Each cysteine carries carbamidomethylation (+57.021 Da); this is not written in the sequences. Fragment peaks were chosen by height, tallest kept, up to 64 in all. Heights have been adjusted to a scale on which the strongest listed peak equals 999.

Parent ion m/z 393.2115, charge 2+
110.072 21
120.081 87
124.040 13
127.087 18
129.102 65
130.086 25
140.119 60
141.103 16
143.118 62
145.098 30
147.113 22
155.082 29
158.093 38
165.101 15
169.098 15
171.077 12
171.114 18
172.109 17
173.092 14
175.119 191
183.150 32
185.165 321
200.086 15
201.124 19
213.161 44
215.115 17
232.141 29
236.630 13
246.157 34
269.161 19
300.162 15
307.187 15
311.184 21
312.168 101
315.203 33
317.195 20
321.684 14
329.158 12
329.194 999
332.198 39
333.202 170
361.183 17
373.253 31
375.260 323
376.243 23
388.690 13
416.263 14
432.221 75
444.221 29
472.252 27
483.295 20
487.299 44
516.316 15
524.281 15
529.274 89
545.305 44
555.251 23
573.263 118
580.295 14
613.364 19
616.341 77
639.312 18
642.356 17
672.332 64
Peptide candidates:
* LVEDPGR: very high
Calculated monoisotopic mass: 784.4079 Da | Mass error: +0.7 ppm | Share of listed intensity explained: 53% | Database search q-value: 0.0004 | From protein: Putative cytochrome P450 141 (cyp141, P9WPL7) | Position in protein: 261-267 | Species: Mycobacterium tuberculosis | Neutral mass: 784.408 Da
Fragment annotation: y3 = 329.194, a2 = 185.165, y1 = 175.119, y5 = 573.263, y3-NH3 = 312.168, y6 = 672.332, b2 = 213.161, y1-NH3 = 158.093, y2 = 232.141, y4 = 444.221, int(PG) = 155.082, y5-H2O = 555.251, y3-H2O = 311.184, int(PG-CO) = 127.087, y2-NH3 = 215.115

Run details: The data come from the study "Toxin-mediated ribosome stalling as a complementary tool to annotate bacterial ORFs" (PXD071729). Biological source: Mycobacterium tuberculosis H37Rv. Protease used: trypsin. Instrument for these spectra: Orbitrap Eclipse.